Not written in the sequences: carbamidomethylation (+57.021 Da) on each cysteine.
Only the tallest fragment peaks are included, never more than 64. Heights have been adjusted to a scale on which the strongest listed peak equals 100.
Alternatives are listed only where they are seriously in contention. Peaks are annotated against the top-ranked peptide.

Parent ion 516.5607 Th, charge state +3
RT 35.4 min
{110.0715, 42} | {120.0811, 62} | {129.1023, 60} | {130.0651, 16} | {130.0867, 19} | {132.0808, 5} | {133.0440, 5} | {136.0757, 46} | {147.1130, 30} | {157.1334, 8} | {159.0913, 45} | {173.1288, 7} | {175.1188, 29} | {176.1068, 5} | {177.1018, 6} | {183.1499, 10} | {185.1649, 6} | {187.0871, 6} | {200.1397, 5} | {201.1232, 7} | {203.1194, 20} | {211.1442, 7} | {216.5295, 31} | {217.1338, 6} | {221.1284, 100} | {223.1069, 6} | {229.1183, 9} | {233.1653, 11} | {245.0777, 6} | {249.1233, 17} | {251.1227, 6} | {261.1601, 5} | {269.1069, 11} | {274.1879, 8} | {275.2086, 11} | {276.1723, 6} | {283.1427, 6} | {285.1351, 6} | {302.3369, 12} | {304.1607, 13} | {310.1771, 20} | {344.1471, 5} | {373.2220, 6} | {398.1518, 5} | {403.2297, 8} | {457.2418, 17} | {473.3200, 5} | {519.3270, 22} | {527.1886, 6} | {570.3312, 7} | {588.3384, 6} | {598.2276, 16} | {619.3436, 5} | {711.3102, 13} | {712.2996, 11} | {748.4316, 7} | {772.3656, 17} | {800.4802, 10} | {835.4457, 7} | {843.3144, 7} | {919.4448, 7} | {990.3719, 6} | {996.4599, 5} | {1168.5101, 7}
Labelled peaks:
147.1130 → y1
310.1771 → y2
457.2418 → y3
570.3312 → y4
996.4599 → y7
1168.5101 → y9
249.1233 → b2
129.1023 → y1-18
130.0867 → y1-17
221.1284 → a2
110.0715 → immonium H
120.0811 → immonium F
133.0440 → immonium C(cam)
136.0757 → immonium Y
Peptide call: TFMGDCEHIFYK
Match probability: 99%
Theoretical neutral mass: 1546.6585 Da
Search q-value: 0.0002

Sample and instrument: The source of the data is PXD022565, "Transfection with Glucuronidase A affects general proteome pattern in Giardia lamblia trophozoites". This one is from Giardia duodenalis assemblage B. Trophozoite pellets lysed in 8 M urea, reduced, alkylated, acetone precipitated, trypsin digested; 500 ng injected in triplicate on EASY-nLC 1000 C18 60 min gradient, Q Exactive HF, top-15 data-dependent acquisition. Conditions of this sample: strain: WBC6; material: trophozoites; genotype: wild type (untransfected); medium: modified TYI-S-33. Enzyme: trypsin. Tandem mass spectra were obtained on Q Exactive HF by means of HCD fragmentation.